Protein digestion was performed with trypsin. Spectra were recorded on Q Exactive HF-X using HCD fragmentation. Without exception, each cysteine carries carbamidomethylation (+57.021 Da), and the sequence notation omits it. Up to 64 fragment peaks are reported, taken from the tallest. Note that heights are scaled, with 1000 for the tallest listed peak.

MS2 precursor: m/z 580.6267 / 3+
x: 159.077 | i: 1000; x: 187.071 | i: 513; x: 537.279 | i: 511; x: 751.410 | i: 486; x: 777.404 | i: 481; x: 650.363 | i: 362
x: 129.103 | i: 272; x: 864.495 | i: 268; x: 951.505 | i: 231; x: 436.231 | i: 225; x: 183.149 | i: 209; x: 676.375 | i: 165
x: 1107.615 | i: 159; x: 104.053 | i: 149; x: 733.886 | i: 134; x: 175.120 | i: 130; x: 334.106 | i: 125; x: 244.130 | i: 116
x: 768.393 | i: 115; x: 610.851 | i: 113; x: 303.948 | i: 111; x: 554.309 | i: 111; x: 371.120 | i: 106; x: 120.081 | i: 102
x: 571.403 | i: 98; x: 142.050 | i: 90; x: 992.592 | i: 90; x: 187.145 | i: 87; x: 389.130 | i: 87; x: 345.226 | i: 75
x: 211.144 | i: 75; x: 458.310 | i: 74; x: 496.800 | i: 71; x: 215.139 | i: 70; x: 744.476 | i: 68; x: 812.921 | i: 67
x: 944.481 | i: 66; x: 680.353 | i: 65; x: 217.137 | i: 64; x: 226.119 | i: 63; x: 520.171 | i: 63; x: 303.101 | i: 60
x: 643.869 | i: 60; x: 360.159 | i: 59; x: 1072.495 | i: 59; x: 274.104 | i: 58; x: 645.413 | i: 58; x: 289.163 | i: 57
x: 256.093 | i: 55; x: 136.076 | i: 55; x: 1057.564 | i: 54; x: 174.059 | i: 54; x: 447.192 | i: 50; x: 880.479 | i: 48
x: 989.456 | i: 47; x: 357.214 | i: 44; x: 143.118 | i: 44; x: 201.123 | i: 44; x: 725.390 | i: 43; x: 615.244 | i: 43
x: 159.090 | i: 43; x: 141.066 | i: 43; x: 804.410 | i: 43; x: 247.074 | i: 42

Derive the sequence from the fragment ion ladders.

The precursor ion at m/z 580.6267 carries charge 3+, so its neutral mass is 1738.858 Da.

Start at 19.018 (water plus a proton) and follow the y series from the C-terminus:
y1 175.120: +156.102 = R
y2 289.163: +114.043 = N
y3 436.231: +147.068 = F
y4 537.279: +101.048 = T
y5 650.363: +113.084 = L/I
y6 751.410: +101.047 = T
y7 864.495: +113.085 = L/I
y8 992.592: +128.097 = K
y9 1107.615: +115.023 = D
Delta (MH+ - last y): 632.25 = a stretch of undetermined residues

b ladder from the N-terminus, baseline proton = 1.007:
b(n) 187.071: +186.064 = possibly W, or A + D, or E + G
b(n) 274.104: +87.033 = S
b(n) 389.130: +115.026 = D
b(n) 520.171: +131.041 = M
b(n) 989.456: +469.285 = a stretch of undetermined residues

Across the two ladders, b 520.171 to the complement of y 1107.615: 113.09 = L/I

That gives [186.064 Da]SDMLDKLTLTFNR; these steps do not settle the rest. Each L may be isoleucine.

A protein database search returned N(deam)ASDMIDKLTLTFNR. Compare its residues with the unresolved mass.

186.064 Da is N(deam)A, whose residues add up to 186.064.
Total: 1738.856 Da calculated, 1738.858 Da from the precursor.

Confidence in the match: secure
Fragment matches: [(104.05, "imm(M)"), (120.08, "imm(F)"), (159.08, "a2"), (175.12, "y1"), (187.07, "b2"), (187.15, "internal-LT-CO"), (215.14, "internal-LT"), (244.13, "internal-DK"), (247.07, "internal-DM"), (256.09, "b3-H2O"), (274.10, "b3"), (289.16, "y2"), (334.11, "internal-SDM"), (357.21, "internal-IDK"), (360.16, "internal-DMI"), (371.12, "b4-H2O"), (389.13, "b4"), (436.23, "y3"), (447.19, "internal-SDMI"), (496.80, "y8++"), (520.17, "b5"), (537.28, "y4"), (554.31, "y9++"), (610.85, "y10++"), (615.24, "b6-H2O"), (650.36, "y5"), (676.38, "y11++"), (733.89, "y12++"), (751.41, "y6"), (768.39, "y13-H2O++"), (777.40, "y13++"), (804.41, "y14-NH3++"), (812.92, "y14++"), (864.50, "y7"), (989.46, "b9"), (992.59, "y8"), (1072.50, "b10-H2O"), (1107.62, "y9")]